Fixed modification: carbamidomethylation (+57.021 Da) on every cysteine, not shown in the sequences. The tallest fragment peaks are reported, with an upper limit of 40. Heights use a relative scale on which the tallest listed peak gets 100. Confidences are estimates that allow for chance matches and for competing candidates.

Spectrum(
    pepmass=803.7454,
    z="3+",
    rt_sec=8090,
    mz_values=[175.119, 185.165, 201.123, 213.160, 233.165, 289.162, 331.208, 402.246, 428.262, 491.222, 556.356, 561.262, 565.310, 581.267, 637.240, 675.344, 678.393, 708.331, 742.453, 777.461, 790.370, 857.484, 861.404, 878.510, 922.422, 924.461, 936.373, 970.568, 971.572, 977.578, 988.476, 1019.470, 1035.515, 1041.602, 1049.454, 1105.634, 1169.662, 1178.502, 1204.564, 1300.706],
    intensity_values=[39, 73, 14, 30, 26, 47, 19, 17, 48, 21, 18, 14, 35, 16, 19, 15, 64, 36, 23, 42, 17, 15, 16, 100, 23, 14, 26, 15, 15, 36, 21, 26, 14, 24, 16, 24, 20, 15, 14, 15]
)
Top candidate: LVETTYECLMQAIDSVKPGVR
Assignment confidence: almost certain
Mass error: +2.7 ppm; Matched intensity: 34%; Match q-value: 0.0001; From protein: Methionine aminopeptidase (metap1, A0A8P4KGT7); Organism: Dicentrarchus labrax; Neutral mass: 2408.214 Da
Explained peaks:
y1	175.119
a2	185.165
b2	213.160
y3	331.208
y4	428.262
y5	556.356
y7	742.453
y8	857.484
y16-H2O²⁺	924.461
y9	970.568
y9 isotope	971.572
y10	1041.602
y11	1169.662
y12	1300.706
Probably mixed in: QGQYCPMAIEEQVTVIYAGVR, charge 3, m/z 804.73; its peaks: y4 402.246, y5 565.310, b5 637.240, y6 678.393, y7 777.461, y8 878.510, b8 936.373, y9 977.578, b9 1049.454, y10 1105.634, b10 1178.502

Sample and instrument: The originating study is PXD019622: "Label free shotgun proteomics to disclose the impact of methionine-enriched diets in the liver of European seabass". Material from Dicentrarchus labrax was analysed. The sample: material: liver; time: 85 days of feeding. Digestion enzyme: trypsin. MS used: Q Exactive.